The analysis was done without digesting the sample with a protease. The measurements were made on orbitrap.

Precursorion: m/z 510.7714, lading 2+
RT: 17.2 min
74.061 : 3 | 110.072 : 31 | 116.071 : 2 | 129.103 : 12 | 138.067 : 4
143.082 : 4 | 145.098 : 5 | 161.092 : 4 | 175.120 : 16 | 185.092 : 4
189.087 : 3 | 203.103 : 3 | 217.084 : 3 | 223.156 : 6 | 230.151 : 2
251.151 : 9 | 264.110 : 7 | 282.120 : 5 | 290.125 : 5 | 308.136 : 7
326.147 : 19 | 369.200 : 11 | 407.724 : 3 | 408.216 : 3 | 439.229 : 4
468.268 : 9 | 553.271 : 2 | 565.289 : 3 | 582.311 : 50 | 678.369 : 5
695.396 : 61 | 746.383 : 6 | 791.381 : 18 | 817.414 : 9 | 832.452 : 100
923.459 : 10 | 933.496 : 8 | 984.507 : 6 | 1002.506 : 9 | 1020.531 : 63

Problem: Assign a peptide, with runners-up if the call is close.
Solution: STHLNVGHR
Posterior probability: 0.99
Alternative assignments: none in contention

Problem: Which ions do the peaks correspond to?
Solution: y1 +R 175.12 | y3 +GH 369.20 | y4 +V 468.27 | y5 +N 582.31 | y6 +L 695.40 | y7 +H 832.45 | y8 +T 933.50 | b2 +ST 189.09 | b3 +H 326.15 | b4 +L 439.23 | b5 +N 553.27 | y5-17 565.29 | y6-17 678.37 | y7-17^2 408.22 | b3-18 308.14 | a2 161.09 | precursor 1020.53 | HL-28 internal 223.16 | HL internal 251.15 | T immonium 74.06 | H immonium 110.07